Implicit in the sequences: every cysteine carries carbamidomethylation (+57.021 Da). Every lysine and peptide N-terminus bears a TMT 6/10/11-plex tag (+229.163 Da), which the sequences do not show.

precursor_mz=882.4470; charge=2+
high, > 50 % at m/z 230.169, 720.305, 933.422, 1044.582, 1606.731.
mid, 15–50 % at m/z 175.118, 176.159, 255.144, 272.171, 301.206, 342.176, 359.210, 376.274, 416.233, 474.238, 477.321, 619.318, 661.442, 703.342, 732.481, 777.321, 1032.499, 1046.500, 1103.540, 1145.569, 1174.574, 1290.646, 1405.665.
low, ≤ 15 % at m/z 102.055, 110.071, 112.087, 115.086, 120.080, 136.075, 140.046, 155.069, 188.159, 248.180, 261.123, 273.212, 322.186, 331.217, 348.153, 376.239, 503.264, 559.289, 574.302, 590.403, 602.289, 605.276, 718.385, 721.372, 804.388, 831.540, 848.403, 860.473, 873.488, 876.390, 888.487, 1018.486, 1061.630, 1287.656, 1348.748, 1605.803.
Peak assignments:
175.12	y1
272.17	y2
619.32	y5
718.39	y6
416.23	y7++
888.49	y8
1044.58	y10
1290.65	y12
703.34	y13++
359.21	b1
474.24	b2
605.28	b3
720.31	b4
777.32	b5
876.39	b6
933.42	b7
1046.50	b8
1145.57	b9
1405.67	b11
255.14	y2-NH3
342.18	y3-NH3
602.29	y5-NH3
331.22	a1
848.40	a6
261.12	internal PY
348.15	internal PYS
102.06	imm(E)
112.09	imm(R-NH3)
136.08	imm(Y)
230.17	whole tag
Proposed sequence: EDMDGVGLVPYSPR [almost certain]
Molecular formula: C74[13C]4H123N18[15N]O25S | Calculated mass: 1762.8763 Da | Mass error: +1.8 ppm | Backbone bonds with an ion: 12 of 13 | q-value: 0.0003 | From protein: Semaphorin-2A (NEMVEDRAFT_v1g197331, A7RHU3) | Taxon: Nematostella vectensis | Neutral mass: 1762.879 Da | Order taken from the database: P10-Y11

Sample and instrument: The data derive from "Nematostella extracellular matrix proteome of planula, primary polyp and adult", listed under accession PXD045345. This sample is of Nematostella vectensis origin. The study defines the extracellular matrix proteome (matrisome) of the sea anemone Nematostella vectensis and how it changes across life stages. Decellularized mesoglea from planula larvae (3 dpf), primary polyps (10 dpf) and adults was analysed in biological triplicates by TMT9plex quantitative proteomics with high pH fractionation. Mesoglea decellularized with N-lauryl-sarcosinate and water washes; proteins solubilized in 1 M DTT at 90 °C, TCA precipitated, SP3 trypsin digestion, TMT10plex labelling pooled as TMT9plex, offline high pH RP fractionation, LC-MS/MS on Q Exactive. Experimental condition: material: decellularized mesoglea (extracellular matrix). Proteins were proteolysed with trypsin. Instrument of acquisition: Q Exactive.